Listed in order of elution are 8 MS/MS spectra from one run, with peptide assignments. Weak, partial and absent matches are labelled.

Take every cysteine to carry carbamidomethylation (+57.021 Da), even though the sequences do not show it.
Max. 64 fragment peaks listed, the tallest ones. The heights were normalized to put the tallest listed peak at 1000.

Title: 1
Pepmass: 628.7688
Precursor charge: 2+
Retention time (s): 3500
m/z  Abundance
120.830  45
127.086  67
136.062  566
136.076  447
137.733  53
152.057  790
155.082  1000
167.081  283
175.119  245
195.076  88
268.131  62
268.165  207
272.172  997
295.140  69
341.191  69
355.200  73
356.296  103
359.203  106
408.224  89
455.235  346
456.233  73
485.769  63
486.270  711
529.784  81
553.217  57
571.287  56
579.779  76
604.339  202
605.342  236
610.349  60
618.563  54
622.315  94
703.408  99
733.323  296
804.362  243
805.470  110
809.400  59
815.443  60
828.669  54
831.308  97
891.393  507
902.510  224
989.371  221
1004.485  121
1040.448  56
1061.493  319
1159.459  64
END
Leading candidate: PGLSAYDNS[Phospho]PR
Estimated probability: 99%
Mods: phosphorylation on S9 | Organism: Homo sapiens | Neutral mass: 1255.523 Da | Termini: one end was not made by the enzyme | Order not shown by the fragments: Y6-D7, N8-S9
Matched peaks: 127.09 a2; 136.08 Imm-Y; 155.08 b2; 175.12 y1; 268.17 b3; 272.17 y2; 341.19 y3-H3PO4; 355.20 b4; 408.22 b5-H2O; 455.24 y4-H3PO4; 553.22 y4; 571.29 b6-H2O; 579.78 precursor-H3PO4²⁺; 733.32 y6-H3PO4; 804.36 y7-H3PO4; 831.31 y6; 891.39 y8-H3PO4; 989.37 y8; 1004.49 y9-H3PO4; 1061.49 y10-H3PO4; 1159.46 y10

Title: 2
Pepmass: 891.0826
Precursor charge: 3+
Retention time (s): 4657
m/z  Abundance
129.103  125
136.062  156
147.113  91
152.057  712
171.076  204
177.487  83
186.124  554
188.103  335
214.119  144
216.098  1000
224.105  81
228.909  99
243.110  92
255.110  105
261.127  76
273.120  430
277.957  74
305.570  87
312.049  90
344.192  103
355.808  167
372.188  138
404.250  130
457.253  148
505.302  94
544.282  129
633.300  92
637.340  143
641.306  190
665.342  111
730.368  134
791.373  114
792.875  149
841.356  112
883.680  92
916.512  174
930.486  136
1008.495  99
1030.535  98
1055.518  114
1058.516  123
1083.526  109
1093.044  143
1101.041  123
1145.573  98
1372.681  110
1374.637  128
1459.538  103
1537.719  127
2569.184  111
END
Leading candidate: NTGVSPASRPS[Phospho]PGTPTS[Phospho]PSNLTSGLK selected as M+1
Estimated probability: 40%
Next best: NTGVS[Phospho]PASRPSPGTPTS[Phospho]PSNLTSGLK selected as M+1 [15%]; NTGVSPASRPSPGT[Phospho]PTS[Phospho]PSNLTSGLK selected as M+1 [15%]; NTGVSPAS[Phospho]RPSPGTPTS[Phospho]PSNLTSGLK selected as M+1 [5%]; other [25%]
Too few site-determining ions to place the modification firmly.
Neutral mass: 2670.226 Da (M+1 peak)
Matched peaks (best match): 129.10 y1-H2O; 147.11 y1; 188.10 a2; 216.10 b2; 255.11 b3-H2O; 273.12 b3; 344.19 a4; 372.19 b4; 404.25 y4; 505.30 y5; 641.31 y12²⁺; 916.51 y9; 1083.53 y10; 1101.04 y22-H3PO4²⁺

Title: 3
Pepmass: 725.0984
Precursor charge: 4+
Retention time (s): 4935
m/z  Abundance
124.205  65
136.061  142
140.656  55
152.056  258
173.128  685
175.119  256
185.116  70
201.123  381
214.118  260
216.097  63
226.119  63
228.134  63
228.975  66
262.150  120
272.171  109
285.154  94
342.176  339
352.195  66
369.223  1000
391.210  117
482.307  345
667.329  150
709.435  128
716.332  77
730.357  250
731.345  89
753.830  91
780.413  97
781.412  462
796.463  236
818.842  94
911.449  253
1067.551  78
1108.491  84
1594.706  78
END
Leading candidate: TVSS[Phospho]PPTS[Phospho]PRPGSAATVSASTSNIIPPR selected as M+2
Estimated probability: 20%
Next best: TVSS[Phospho]PPTSPRPGSAATVS[Phospho]ASTSNIIPPR selected as M+2 [10%]; TVSS[Phospho]PPTSPRPGS[Phospho]AATVSASTSNIIPPR selected as M+2 [5%]; TVSS[Phospho]PPTSPRPGSAATVSAS[Phospho]TSNIIPPR selected as M+2 [5%]; other [60%]
Too few site-determining ions to place the modification firmly.
Neutral mass: 2896.364 Da (M+2 peak)
Matched peaks (best match): 173.13 a2; 175.12 y1; 185.12 y3²⁺; 201.12 b2; 216.10 int GSA; 228.13 int NI; 272.17 y2; 352.20 y3-NH3; 369.22 y3; 482.31 y4; 709.44 y6; 796.46 y7; 818.84 b16-H2O²⁺

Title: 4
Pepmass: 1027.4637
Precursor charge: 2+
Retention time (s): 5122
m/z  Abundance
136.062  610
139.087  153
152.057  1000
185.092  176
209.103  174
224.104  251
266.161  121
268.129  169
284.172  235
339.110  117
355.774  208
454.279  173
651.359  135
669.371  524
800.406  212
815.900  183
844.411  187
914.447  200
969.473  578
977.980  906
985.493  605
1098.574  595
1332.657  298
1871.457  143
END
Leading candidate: SPT[Phospho]GPSNSFLANMGGTVAHK selected as M+1
Estimated probability: 90%
Next best: S[Phospho]PTGPSNSFLANMGGTVAHK selected as M+1 [10%]
Too few site-determining ions to place the modification firmly.
Mods: phosphorylation on T3 | Organism: Homo sapiens | Neutral mass: 2052.913 Da (M+1 peak) | Order not shown by the fragments: S1-P2, P5-N7, S8-F9, G14-T16, V17-A18, H19-K20
Matched peaks (best match): 185.09 b2; 209.10 int AH; 266.16 y2-H2O; 268.13 b3-H3PO4; 284.17 y2; 454.28 y4; 651.36 y7-H2O; 669.37 y7; 800.41 y8; 815.90 y16²⁺; 844.41 y17²⁺; 914.45 y9; 977.98 precursor-H3PO4²⁺; 985.49 y10; 1098.57 y11; 1332.66 y13

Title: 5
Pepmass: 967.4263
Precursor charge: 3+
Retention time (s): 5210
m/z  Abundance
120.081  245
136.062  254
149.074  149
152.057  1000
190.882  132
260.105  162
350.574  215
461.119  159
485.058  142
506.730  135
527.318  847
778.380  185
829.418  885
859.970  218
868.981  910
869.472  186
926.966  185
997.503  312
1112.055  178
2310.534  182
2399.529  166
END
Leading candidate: MQNGFGSPEPSLPGTPHS[Phospho]PAPPSGGTWK selected as M+2
Estimated probability: 40%
Next best: MQNGFGSPEPSLPGT[Phospho]PHSPAPPSGGTWK selected as M+2 [20%]; other [40%]
Too few site-determining ions to place the modification firmly.
Neutral mass: 2899.257 Da (M+2 peak)
Matched peaks (best match): 120.08 Imm-F; 260.11 b2; 778.38 y16-H3PO4²⁺; 829.42 y8; 926.97 y19-H3PO4²⁺; 997.50 y10; 1112.06 y23-H3PO4²⁺

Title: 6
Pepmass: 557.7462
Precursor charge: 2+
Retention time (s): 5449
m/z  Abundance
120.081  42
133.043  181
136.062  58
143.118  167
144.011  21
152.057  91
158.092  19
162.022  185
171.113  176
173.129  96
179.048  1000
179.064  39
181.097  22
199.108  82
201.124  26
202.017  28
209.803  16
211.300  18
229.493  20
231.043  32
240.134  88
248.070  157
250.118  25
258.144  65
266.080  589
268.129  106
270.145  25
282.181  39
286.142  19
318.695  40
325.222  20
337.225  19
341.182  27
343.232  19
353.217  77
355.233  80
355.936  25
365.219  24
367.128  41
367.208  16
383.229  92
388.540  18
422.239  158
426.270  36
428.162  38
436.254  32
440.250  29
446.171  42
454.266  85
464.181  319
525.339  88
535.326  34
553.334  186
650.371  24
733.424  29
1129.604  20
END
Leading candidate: VASIS[Phospho]LPTSC
Estimated probability: 90%
Next best: VAS[Phospho]ISLPTSC [5%]
Too few site-determining ions to place the modification firmly.
Mods: phosphorylation on S5 | Organism: Bos taurus | Neutral mass: 1113.478 Da | Termini: one end was not made by the enzyme | Order not shown by the fragments: V1-A2, I4-L6
Matched peaks (best match): 133.04 Imm-C(cam); 143.12 a2; 171.11 b2; 173.13 int SI-CO; 179.05 y1; 181.10 int PT-H2O; 199.11 int PT; 201.12 int SI; 240.13 b3-H2O; 248.07 y2-H2O; 258.14 b3; 266.08 y2; 268.13 int PTS-H2O; 286.14 int PTS; 353.22 b4-H2O; 367.13 y3; 440.25 b5-H3PO4; 446.17 y4-H2O; 464.18 y4; 553.33 b6-H3PO4

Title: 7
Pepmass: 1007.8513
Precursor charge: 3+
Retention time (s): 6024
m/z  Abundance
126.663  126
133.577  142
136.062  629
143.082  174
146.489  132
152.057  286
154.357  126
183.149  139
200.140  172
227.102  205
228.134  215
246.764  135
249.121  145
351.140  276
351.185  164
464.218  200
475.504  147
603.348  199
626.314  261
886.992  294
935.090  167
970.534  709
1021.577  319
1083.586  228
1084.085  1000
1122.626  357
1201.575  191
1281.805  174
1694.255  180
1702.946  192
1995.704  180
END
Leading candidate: AAESLTAIPEPAS[Phospho]PQLLETPIHASQIQK selected as M+1
Estimated probability: 90%
Mods: phosphorylation on S13 | Organism: Homo sapiens | Neutral mass: 3020.532 Da (M+1 peak) | Order not shown by the fragments: E3-S13, P14-E18, P20-A23, S24-K28
Matched peaks: 143.08 b2; 603.35 y5; 626.31 b7-H2O; 970.53 y18-H3PO4²⁺; 1021.58 y9; 1083.59 y20-H3PO4²⁺; 1084.09 y20-H3PO4²⁺ iso1; 1122.63 y10; 1702.95 y15

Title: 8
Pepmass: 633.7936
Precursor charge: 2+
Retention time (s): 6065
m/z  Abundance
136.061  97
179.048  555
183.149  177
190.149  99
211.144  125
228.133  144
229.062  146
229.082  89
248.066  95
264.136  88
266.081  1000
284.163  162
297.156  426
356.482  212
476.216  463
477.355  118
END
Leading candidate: VQS[Phospho]LPSVPLSC
Estimated probability: 75%
Next best: VQSLPS[Phospho]VPLSC [20%]
Too few site-determining ions to place the modification firmly.
Organism: Homo sapiens | Neutral mass: 1265.573 Da
Matched peaks (best match): 179.05 y1; 183.15 int LP-CO; 211.14 int LP; 228.13 b2; 248.07 y2-H2O; 266.08 y2; 284.16 int PSV; 297.16 b3-H3PO4; 476.22 y4

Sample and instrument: The material is from Homo sapiens. The sample: strain: Nalm-6; material: leukaemia cells isolated from co-culture; health: acute lymphoblastic leukaemia; medium: RPMI 1640 with 10% FBS; extract: phosphopeptides (TiO2 enrichment). For digestion, trypsin was used. Mass spectrometer: Q Exactive. Fragmentation method: HCD.